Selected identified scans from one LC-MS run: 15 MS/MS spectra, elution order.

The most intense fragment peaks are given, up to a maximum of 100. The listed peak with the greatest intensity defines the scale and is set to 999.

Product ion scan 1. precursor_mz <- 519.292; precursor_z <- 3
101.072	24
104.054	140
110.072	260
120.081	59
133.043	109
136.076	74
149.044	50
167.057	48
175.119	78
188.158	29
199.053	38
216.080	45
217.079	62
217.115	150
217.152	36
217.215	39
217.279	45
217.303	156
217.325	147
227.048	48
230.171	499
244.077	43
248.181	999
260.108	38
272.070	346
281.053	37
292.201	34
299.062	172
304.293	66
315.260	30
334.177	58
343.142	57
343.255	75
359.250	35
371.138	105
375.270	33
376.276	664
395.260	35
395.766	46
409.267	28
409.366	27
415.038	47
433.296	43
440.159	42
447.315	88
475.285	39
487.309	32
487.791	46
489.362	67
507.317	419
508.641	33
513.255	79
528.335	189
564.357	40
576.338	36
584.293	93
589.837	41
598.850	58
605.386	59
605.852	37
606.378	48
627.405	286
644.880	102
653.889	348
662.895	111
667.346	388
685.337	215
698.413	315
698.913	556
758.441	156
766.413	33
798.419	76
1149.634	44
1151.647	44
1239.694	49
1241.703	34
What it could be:
#1 [TMT6plex]-AVAGVMITASHNR	high
Peak annotations: 104.054 (M immonium); 110.072 (H immonium); 175.119 (y1); 230.171 (whole tag); 513.255 (y4); 528.335 (b4); 584.293 (y5); 627.405 (b5); 685.337 (y6); 758.441 (b6); 798.419 (y7)

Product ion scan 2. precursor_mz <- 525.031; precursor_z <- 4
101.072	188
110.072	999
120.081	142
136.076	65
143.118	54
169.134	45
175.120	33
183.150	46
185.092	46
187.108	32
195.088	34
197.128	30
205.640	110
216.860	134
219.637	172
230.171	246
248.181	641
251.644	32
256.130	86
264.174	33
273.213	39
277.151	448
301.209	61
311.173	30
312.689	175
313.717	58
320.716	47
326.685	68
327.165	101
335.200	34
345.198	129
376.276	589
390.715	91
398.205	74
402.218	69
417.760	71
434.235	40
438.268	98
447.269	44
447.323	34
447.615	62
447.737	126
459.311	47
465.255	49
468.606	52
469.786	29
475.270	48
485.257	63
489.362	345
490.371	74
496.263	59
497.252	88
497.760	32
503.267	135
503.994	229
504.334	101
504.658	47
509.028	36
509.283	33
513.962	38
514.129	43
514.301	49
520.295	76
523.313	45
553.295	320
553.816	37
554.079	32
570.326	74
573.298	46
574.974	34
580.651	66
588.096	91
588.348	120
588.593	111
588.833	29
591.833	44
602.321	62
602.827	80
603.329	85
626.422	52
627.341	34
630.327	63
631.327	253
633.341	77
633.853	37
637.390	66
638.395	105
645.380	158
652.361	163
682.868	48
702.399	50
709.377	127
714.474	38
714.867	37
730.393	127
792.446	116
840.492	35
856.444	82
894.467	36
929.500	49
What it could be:
#1 [TMT6plex]-AHDVQNPLHFGEM[Oxidation]K[TMT6plex]	high
Peak annotations: 101.072 (Q immonium); 110.072 (H immonium); 120.081 (F immonium); 219.637 (b2²⁺); 230.171 (whole tag); 273.213 (a1); 277.151 (b3²⁺); 301.209 (b1); 326.685 (b4²⁺); 376.276 (y1); 390.715 (b5²⁺); 438.268 (b2); 447.737 (b6²⁺); 459.311 (y2-CH4SO); 465.255 (y6-CH4SO²⁺); 496.263 (b7²⁺); 497.252 (y6²⁺); 509.028 (precursor-CH4SO⁴⁺); 509.283 (precursor-CH4SO⁴⁺ isotope); 523.313 (y2); 553.295 (b3); 570.326 (y8-CH4SO²⁺); 602.321 (y8²⁺); 602.827 (y8²⁺ isotope); 603.329 (y8²⁺ 2nd isotope); 645.380 (y4-CH4SO); 652.361 (b4); 709.377 (y4); 714.867 (b11-NH3²⁺); 792.446 (y5-CH4SO); 856.444 (y5); 894.467 (b6)

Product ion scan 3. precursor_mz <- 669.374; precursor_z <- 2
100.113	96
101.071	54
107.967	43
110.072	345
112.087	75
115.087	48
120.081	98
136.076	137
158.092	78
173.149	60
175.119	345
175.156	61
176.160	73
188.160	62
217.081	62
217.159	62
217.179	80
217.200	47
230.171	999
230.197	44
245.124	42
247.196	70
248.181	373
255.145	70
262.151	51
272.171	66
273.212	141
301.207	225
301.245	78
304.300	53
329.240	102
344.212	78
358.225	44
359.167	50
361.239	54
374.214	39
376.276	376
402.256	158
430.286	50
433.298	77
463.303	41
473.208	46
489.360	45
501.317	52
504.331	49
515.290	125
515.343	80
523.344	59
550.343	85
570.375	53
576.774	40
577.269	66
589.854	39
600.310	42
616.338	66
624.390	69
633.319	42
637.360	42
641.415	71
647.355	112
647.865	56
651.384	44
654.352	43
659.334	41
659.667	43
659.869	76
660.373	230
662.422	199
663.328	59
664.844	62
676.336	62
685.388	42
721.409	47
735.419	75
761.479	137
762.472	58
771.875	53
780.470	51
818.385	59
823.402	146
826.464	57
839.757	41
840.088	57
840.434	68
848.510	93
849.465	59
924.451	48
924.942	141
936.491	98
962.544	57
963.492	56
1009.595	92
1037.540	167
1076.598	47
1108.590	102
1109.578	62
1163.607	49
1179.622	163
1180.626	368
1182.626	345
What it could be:
#1 [TMT6plex]-ATLFVSNNSR	high
Peak annotations: 112.087 (R-NH3 immonium); 120.081 (F immonium); 158.092 (y1-NH3); 175.119 (y1); 230.171 (whole tag); 245.124 (y2-NH3); 262.151 (y2); 273.212 (a1); 301.207 (b1); 359.167 (y3-NH3); 402.256 (b2); 473.208 (y4-NH3); 515.343 (b3); 577.269 (y5); 660.373 (precursor-H2O²⁺); 676.336 (y6); 761.479 (b5); 823.402 (y7); 848.510 (b6); 936.491 (y8); 962.544 (b7); 1037.540 (y9); 1076.598 (b8)

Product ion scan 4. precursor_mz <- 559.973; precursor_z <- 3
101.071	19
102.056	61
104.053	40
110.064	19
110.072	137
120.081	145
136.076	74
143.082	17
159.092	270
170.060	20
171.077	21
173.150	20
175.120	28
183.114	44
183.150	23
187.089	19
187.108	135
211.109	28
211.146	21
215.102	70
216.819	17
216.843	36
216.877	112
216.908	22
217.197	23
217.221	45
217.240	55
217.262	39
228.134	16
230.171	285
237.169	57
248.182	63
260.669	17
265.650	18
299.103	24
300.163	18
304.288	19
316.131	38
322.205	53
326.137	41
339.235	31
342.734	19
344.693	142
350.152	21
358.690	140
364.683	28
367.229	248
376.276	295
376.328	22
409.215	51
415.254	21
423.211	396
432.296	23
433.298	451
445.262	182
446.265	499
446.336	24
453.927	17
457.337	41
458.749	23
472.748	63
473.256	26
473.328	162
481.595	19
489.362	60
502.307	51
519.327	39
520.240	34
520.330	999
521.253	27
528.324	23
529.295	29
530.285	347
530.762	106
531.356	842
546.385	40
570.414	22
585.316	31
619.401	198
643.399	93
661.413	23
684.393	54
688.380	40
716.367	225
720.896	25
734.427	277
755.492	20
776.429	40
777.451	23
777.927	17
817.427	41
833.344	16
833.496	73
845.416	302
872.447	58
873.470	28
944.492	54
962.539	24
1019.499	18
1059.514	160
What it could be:
#1 [TMT6plex]-HYWEVDVSGK[TMT6plex]	high
Peak annotations: 102.056 (E immonium); 110.072 (H immonium); 136.076 (Y immonium); 159.092 (W immonium); 187.108 (internal-VS); 215.102 (internal-VD); 230.171 (whole tag); 260.669 (y3²⁺); 265.650 (b2²⁺); 316.131 (internal-WE); 339.235 (a1); 350.152 (internal-YW); 358.690 (b3²⁺); 367.229 (b1); 376.276 (y1); 423.211 (b4²⁺); 433.298 (y2); 472.748 (b5²⁺); 473.256 (y7-NH3²⁺); 520.330 (y3); 521.253 (b6-H2O²⁺); 619.401 (y4); 688.380 (a3); 716.367 (b3); 734.427 (y5); 817.427 (a4); 833.496 (y6); 845.416 (b4); 944.492 (b5); 962.539 (y7); 1059.514 (b6)

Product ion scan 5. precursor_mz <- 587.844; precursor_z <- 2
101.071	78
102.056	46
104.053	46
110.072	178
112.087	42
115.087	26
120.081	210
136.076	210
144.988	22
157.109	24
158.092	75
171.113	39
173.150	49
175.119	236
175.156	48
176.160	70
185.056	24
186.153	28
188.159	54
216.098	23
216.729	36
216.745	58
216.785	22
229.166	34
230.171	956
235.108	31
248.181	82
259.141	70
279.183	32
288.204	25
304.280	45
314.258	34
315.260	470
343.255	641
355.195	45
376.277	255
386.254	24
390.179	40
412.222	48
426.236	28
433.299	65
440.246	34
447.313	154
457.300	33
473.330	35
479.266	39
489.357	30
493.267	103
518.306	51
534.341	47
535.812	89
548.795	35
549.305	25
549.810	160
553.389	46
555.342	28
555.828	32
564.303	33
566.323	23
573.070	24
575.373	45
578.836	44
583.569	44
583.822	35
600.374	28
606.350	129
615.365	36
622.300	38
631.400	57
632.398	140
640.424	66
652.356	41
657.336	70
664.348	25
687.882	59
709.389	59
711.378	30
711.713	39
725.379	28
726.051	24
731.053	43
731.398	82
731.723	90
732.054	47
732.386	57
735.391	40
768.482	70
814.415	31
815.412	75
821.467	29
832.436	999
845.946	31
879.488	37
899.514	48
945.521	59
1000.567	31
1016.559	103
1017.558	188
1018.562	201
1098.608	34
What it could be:
#1 [TMT6plex]-IPLSQMTR	high
Peak annotations: 101.071 (Q immonium); 104.053 (M immonium); 112.087 (R-NH3 immonium); 157.109 (y1-H2O); 158.092 (y1-NH3); 175.119 (y1); 230.171 (whole tag); 259.141 (y2-NH3); 315.260 (a1); 343.255 (b1); 390.179 (y3-NH3); 426.236 (internal-PLSQ); 553.389 (b3); 578.836 (precursor-H2O²⁺); 622.300 (y5); 640.424 (b4); 735.391 (y6); 768.482 (b5); 814.415 (y7-H2O); 815.412 (y7-NH3); 832.436 (y7); 899.514 (b6); 1000.567 (b7)

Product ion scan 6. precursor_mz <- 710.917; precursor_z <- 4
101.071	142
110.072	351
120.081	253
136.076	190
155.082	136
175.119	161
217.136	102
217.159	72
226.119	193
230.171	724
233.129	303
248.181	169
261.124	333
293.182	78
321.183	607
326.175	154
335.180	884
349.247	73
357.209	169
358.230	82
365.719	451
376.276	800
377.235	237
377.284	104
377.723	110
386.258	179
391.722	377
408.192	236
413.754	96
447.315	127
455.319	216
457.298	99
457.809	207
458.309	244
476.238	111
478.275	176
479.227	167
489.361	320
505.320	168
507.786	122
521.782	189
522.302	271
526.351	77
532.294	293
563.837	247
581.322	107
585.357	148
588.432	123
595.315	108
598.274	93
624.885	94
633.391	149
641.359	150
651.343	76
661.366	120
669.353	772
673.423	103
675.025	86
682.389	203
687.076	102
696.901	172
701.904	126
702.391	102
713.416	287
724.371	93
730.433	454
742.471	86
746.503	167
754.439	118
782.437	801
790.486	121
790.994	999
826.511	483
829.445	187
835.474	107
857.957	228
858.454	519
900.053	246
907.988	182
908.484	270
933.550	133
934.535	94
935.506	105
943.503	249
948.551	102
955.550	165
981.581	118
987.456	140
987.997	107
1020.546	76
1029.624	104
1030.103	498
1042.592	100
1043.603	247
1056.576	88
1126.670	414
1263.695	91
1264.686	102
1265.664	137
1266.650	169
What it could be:
#1 [TMT6plex]-SQSHLPYFAPK[TMT6plex]PPADSAVIK[TMT6plex]	high
Peak annotations: 101.071 (Q immonium); 110.072 (H immonium); 120.081 (F immonium); 136.076 (Y immonium); 230.171 (whole tag); 233.129 (internal-PY-CO); 261.124 (internal-PY); 326.175 (b4-H2O²⁺); 335.180 (b4²⁺); 376.276 (y1); 391.722 (b5²⁺); 408.192 (internal-PYF); 455.319 (internal-PK[TMT6plex]); 479.227 (internal-PYFA); 489.361 (y2); 521.782 (b7²⁺); 532.294 (b3); 563.837 (y9²⁺); 588.432 (y3); 595.315 (b8²⁺); 641.359 (a4); 651.343 (b4-H2O); 669.353 (b4); 673.423 (internal-FAPK[TMT6plex]); 687.076 (y15³⁺); 742.471 (y10²⁺); 746.503 (y5); 754.439 (a5); 782.437 (b5); 790.994 (y11²⁺); 826.511 (y12²⁺); 900.053 (y13²⁺); 981.581 (y14²⁺); 1029.624 (y8); 1030.103 (y15²⁺); 1126.670 (y9)

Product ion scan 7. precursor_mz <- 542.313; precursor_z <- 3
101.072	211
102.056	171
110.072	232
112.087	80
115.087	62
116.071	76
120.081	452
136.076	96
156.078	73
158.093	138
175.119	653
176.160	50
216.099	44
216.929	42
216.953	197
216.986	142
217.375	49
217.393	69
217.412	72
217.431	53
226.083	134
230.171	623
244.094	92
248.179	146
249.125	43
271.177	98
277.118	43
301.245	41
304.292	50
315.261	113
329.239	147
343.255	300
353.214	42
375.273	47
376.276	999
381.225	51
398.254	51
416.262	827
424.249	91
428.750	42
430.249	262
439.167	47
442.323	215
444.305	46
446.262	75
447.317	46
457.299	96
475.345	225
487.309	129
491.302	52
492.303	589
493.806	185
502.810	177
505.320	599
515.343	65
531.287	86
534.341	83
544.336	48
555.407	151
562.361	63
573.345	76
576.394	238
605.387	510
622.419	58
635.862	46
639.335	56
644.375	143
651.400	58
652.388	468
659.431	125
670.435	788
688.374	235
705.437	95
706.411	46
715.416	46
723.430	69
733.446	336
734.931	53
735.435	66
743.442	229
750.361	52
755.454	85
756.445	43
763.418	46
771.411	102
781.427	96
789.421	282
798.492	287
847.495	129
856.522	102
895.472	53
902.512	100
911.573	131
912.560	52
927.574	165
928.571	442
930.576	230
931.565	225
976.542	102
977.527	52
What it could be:
#1 [TMT6plex]-TIEDTLM[Oxidation]TVK[TMT6plex]	high
Peak annotations: 102.056 (E immonium); 230.171 (whole tag); 353.214 (y4-H2O²⁺); 376.276 (y1); 444.305 (b2); 475.345 (y2); 573.345 (b3); 576.394 (y3); 659.431 (y4-CH4SO); 688.374 (b4); 706.411 (y4-NH3); 723.430 (y4); 771.411 (b5-H2O); 789.421 (b5); 902.512 (b6)
Likely co-fragmented peptide: [TMT6plex]-VYLQNEFEK[TMT6plex] (3+, m/z 543.31): 492.303 (b2); 505.320 (y2); 605.387 (b3); 652.388 (y3); 733.446 (b4); 847.495 (b5); 895.472 (y5)

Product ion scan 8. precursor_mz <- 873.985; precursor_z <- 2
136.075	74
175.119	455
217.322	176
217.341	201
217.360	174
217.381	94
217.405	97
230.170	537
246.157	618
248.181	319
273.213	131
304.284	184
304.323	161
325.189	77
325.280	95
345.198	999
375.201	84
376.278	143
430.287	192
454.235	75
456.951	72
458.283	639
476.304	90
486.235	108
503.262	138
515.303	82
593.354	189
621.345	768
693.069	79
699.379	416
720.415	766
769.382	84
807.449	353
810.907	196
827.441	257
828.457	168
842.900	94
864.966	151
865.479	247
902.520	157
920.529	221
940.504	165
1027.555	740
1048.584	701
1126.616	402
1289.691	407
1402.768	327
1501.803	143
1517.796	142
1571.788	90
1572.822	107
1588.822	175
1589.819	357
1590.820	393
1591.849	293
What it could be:
#1 [TMT6plex]-DLYVSIQPVQEAR	high
Peak annotations: 136.075 (Y immonium); 175.119 (y1); 230.170 (whole tag); 246.157 (y2); 325.189 (internal-QPV); 345.198 (b1); 375.201 (y3); 430.287 (a2); 458.283 (b2); 486.235 (y4-NH3); 503.262 (y4); 593.354 (a3); 621.345 (b3); 699.379 (y6); 720.415 (b4); 807.449 (b5); 827.441 (y7); 864.966 (precursor-H2O²⁺); 865.479 (precursor-NH3²⁺); 902.520 (b6-H2O); 920.529 (b6); 1027.555 (y9); 1048.584 (b7); 1126.616 (y10); 1289.691 (y11); 1402.768 (y12); 1501.803 (b11); 1572.822 (b12)

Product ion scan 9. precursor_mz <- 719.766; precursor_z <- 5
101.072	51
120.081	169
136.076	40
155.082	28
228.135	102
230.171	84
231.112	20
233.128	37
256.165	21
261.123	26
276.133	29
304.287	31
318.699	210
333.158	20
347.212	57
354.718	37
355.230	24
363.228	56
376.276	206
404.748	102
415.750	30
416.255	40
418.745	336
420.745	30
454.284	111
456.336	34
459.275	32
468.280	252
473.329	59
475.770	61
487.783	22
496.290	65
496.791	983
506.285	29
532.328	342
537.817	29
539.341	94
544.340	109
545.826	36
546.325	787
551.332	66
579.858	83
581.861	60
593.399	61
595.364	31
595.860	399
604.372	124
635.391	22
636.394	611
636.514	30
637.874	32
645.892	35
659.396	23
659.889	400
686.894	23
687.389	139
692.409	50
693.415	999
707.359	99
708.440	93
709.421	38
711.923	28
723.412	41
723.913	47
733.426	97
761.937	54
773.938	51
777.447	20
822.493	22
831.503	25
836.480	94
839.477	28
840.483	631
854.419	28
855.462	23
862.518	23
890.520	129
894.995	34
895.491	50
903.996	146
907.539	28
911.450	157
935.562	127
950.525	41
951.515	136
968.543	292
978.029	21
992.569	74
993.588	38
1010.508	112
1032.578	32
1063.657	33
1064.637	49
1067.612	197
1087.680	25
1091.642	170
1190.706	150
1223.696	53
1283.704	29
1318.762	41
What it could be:
#1 [TMT6plex]-YAQDFGVVEENC[Carbamidomethyl]FPYTATDAPC[Carbamidomethyl]K[TMT6plex]PK[TMT6plex]	high
Peak annotations: 101.072 (Q immonium); 120.081 (F immonium); 136.076 (Y immonium); 230.171 (whole tag); 363.228 (y5³⁺); 376.276 (y1); 473.329 (y2); 544.340 (y5²⁺); 579.858 (y6²⁺); 707.359 (b4); 723.412 (y9²⁺); 723.913 (y9²⁺ isotope); 773.938 (y10²⁺); 854.419 (b5); 855.462 (y11²⁺); 894.995 (y12-H2O²⁺); 895.491 (y12-NH3²⁺); 903.996 (y12²⁺); 911.450 (b6); 1010.508 (b7); 1087.680 (y5)
Likely co-fragmented peptide: [TMT6plex]-LLHDQVGVVQFGPYK[TMT6plex] (3+, m/z 720.09): 456.336 (b2); 539.341 (y2); 593.399 (b3); 636.394 (y3); 693.415 (y4); 836.480 (b5); 840.483 (y5); 968.543 (y6); 992.569 (b7); 1067.612 (y7); 1091.642 (b8); 1190.706 (b9); 1223.696 (y9); 1318.762 (b10)

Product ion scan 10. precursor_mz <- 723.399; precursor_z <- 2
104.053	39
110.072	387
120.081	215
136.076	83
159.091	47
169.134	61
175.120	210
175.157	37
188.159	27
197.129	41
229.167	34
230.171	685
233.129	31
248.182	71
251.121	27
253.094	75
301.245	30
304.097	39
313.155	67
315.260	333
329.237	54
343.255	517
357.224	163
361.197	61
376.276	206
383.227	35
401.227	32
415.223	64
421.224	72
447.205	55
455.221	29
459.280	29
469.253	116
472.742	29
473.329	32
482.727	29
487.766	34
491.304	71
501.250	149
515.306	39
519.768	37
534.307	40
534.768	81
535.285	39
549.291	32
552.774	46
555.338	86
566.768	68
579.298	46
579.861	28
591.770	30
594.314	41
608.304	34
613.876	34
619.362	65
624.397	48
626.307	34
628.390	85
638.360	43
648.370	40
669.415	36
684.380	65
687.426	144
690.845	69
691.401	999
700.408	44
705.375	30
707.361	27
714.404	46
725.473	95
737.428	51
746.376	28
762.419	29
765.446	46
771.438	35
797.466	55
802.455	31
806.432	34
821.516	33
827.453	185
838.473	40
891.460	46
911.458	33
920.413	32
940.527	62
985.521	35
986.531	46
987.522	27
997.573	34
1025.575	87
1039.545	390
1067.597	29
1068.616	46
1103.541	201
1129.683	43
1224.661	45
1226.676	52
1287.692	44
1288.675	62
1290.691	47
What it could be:
#1 [TMT6plex]-IPDEIIDM[Oxidation]VR	high
Peak annotations: 104.053 (M immonium); 175.120 (y1); 230.171 (whole tag); 315.260 (a1); 343.255 (b1); 357.224 (y3-CH4SO); 421.224 (y3); 555.338 (b3); 684.380 (b4); 691.401 (precursor-CH4SO²⁺); 762.419 (y6); 797.466 (b5); 891.460 (y7); 997.573 (a7); 1025.575 (b7); 1039.545 (y9-CH4SO); 1103.541 (y9)

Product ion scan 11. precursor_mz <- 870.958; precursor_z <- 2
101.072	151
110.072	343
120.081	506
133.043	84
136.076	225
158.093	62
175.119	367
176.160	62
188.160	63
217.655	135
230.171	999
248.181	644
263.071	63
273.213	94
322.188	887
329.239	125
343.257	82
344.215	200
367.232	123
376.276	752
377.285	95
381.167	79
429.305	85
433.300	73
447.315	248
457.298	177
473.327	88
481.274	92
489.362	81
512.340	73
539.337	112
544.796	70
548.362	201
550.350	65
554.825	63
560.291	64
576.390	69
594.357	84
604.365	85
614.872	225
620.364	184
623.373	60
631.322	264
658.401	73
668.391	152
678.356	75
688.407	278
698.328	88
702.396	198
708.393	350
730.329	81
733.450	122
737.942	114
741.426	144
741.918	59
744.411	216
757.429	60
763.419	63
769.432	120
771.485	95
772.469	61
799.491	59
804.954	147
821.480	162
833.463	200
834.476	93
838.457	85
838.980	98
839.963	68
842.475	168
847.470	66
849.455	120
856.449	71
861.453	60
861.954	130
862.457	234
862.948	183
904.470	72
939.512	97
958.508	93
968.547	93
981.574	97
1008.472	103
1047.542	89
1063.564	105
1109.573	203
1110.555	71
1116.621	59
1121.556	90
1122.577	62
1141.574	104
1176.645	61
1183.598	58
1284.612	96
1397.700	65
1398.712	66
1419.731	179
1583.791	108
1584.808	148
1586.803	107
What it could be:
#1 [TMT6plex]-NLYINSELQDFR	high
Peak annotations: 101.072 (Q immonium); 120.081 (F immonium); 136.076 (Y immonium); 158.093 (y1-NH3); 175.119 (y1); 230.171 (whole tag); 322.188 (y2); 344.215 (b1); 429.305 (a2); 457.298 (b2); 620.364 (b3); 678.356 (y5); 733.450 (b4); 861.954 (precursor-H2O²⁺); 862.457 (precursor-NH3²⁺); 1008.472 (y8); 1063.564 (b7); 1121.556 (y9); 1176.645 (b8); 1284.612 (y10); 1397.700 (y11); 1398.712 (y11 isotope); 1419.731 (b10)

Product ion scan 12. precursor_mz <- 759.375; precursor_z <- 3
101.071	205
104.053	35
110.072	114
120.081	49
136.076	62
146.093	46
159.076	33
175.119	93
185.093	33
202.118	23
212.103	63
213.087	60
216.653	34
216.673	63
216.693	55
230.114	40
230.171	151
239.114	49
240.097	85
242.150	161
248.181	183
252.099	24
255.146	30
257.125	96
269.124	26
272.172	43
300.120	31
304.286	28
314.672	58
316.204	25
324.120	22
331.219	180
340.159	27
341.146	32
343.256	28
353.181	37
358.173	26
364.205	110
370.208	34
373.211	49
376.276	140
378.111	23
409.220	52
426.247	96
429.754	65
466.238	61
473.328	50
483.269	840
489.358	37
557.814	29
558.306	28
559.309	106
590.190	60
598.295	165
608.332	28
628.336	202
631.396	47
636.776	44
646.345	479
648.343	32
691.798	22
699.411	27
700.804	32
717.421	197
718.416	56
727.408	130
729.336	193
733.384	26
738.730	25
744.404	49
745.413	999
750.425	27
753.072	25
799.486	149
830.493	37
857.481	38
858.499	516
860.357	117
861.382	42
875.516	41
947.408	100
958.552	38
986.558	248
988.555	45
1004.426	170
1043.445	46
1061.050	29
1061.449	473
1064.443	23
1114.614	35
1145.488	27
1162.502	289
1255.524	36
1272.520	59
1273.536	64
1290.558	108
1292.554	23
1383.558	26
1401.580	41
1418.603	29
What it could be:
#1 [TMT6plex]-TPMSVLQQTGGSMMDGPGPR	high
Peak annotations: 101.071 (Q immonium); 104.053 (M immonium); 159.076 (internal-TG); 175.119 (y1); 202.118 (internal-QT-CO); 212.103 (internal-GPG); 230.114 (internal-QT); 230.171 (whole tag); 242.150 (internal-LQ); 255.146 (y2-NH3); 257.125 (internal-QQ); 272.172 (y2); 331.219 (b1); 340.159 (internal-QQT-H2O); 358.173 (internal-QQT); 370.208 (internal-LQQ); 409.220 (y4-NH3); 426.247 (y4); 466.238 (y5-NH3); 483.269 (y5); 559.309 (b3); 598.295 (y6); 628.336 (b4-H2O); 636.776 (y13-H2O²⁺); 646.345 (b4); 700.804 (y14-H2O²⁺); 717.421 (a5); 727.408 (b5-H2O); 729.336 (y7); 745.413 (b5); 858.499 (b6); 947.408 (y9); 986.558 (b7); 1004.426 (y10); 1043.445 (y11-H2O); 1061.449 (y11); 1114.614 (b8); 1162.502 (y12); 1273.536 (y13-NH3); 1290.558 (y13); 1401.580 (y14-NH3)

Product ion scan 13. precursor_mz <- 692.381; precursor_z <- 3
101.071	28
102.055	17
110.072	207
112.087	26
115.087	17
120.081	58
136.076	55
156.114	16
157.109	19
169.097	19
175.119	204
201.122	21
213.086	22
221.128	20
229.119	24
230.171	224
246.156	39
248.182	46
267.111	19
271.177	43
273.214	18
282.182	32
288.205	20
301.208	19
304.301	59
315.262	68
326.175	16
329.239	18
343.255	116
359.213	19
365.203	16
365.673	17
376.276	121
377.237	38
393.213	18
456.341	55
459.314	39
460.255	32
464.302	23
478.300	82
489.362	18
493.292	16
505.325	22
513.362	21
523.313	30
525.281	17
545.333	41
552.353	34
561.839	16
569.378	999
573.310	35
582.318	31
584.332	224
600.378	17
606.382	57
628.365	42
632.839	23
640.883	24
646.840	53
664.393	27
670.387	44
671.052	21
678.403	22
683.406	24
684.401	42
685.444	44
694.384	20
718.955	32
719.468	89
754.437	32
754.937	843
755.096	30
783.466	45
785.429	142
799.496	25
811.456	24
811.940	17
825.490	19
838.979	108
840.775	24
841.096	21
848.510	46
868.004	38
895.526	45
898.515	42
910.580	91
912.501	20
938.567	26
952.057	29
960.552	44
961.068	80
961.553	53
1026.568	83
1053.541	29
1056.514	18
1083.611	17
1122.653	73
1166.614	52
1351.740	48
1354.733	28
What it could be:
#1 [TMT6plex]-ETPLDLQHELFM[Oxidation]K[TMT6plex]	high
Peak annotations: 101.071 (Q immonium); 102.055 (E immonium); 110.072 (H immonium); 120.081 (F immonium); 230.171 (whole tag); 359.213 (b1); 376.276 (y1); 459.314 (y2-CH4SO); 523.313 (y2); 573.310 (b8-H2O²⁺); 582.318 (b8²⁺); 606.382 (y3-CH4SO); 646.840 (b9²⁺); 671.052 (precursor-CH4SO³⁺); 719.468 (y4-CH4SO); 783.466 (y4); 785.429 (b5); 848.510 (y5-CH4SO); 898.515 (b6); 912.501 (y5); 1026.568 (b7)

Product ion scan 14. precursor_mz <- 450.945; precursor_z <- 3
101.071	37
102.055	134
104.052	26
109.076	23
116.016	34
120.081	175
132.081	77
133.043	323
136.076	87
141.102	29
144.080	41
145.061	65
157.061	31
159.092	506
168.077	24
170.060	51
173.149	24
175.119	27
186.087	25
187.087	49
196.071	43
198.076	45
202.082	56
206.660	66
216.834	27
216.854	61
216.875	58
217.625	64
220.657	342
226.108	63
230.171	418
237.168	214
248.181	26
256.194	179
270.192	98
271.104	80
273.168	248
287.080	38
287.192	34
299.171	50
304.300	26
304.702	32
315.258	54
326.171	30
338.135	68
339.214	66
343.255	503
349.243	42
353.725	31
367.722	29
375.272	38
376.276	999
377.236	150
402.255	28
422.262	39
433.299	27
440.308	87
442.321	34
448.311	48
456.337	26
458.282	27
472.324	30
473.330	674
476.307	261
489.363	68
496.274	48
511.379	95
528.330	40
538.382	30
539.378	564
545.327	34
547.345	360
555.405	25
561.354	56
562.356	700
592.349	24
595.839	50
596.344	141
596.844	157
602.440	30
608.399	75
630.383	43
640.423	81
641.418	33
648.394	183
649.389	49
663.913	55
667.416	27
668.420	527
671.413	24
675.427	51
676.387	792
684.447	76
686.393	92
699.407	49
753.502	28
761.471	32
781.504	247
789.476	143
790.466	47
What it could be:
#1 [TMT6plex]-FVAELWK[TMT6plex]	fairly high
Peak annotations: 102.055 (E immonium); 120.081 (F immonium); 159.092 (W immonium); 230.171 (whole tag); 273.168 (y2-NH3²⁺); 349.243 (a1); 376.276 (y1); 377.236 (b1); 448.311 (a2); 476.307 (b2); 545.327 (y2-NH3); 547.345 (b3); 562.356 (y2); 648.394 (a4); 676.387 (b4); 761.471 (a5); 789.476 (b5)

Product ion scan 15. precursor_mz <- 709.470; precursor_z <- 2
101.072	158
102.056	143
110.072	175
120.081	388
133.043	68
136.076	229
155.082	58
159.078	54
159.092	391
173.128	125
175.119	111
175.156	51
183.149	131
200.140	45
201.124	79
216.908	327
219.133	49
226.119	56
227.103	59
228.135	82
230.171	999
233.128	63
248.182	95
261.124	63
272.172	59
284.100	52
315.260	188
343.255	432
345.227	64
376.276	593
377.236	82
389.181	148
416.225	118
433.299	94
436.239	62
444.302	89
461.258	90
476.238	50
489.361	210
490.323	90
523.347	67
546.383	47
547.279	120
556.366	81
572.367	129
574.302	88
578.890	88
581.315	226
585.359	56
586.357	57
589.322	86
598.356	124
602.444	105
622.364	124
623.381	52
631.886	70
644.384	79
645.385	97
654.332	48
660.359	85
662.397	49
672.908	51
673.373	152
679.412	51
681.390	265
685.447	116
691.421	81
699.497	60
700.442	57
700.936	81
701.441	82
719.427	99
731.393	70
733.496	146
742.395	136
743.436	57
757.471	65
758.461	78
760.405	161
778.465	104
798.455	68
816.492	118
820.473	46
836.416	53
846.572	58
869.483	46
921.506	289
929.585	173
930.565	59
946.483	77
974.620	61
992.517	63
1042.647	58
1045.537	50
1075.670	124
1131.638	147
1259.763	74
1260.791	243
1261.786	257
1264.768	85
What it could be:
#1 [TMT6plex]-LTQIMLLK[TMT6plex]	fairly high
Peak annotations: 101.072 (Q immonium); 230.171 (whole tag); 315.260 (a1); 343.255 (b1); 376.276 (y1); 444.302 (b2); 489.361 (y2); 572.367 (b3); 602.444 (y3); 685.447 (b4); 733.496 (y4); 816.492 (b5); 846.572 (y5); 929.585 (b6); 974.620 (y6); 1042.647 (b7); 1075.670 (y7)

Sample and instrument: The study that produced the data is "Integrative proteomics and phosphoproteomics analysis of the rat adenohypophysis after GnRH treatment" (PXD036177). Source species: Rattus norvegicus. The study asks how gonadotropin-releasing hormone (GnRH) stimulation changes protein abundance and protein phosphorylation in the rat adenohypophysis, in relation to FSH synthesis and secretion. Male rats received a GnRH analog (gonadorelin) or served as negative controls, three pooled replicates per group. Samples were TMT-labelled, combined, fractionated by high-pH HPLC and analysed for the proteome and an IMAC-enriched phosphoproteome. Sample details: material: adenohypophysis; multiplexed conditions: negative control and GnRH (gonadorelin) treated. Proteolytic enzyme: trypsin. Which instrument and fragmentation? Q Exactive HF and HCD.